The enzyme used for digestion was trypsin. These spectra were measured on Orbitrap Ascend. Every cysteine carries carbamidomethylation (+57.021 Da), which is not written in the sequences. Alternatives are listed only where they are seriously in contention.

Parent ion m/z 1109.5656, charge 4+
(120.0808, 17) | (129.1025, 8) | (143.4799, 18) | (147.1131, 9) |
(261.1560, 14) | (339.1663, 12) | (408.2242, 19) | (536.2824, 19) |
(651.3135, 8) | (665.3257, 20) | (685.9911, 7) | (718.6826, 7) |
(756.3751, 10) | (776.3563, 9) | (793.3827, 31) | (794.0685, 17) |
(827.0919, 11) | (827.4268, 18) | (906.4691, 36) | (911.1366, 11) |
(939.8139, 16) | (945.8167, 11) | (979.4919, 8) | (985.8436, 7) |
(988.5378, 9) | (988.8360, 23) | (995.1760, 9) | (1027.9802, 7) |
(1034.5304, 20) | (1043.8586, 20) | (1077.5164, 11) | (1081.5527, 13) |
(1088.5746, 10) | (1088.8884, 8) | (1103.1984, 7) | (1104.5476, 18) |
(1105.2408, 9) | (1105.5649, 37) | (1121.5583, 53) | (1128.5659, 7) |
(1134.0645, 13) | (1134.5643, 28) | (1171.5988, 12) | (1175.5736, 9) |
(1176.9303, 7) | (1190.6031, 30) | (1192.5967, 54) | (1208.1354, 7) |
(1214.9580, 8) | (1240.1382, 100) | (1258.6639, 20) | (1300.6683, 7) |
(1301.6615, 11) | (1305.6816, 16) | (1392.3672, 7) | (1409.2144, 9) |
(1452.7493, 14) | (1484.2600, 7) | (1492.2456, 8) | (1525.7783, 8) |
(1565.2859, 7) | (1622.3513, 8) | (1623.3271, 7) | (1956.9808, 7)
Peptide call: no peptide assigned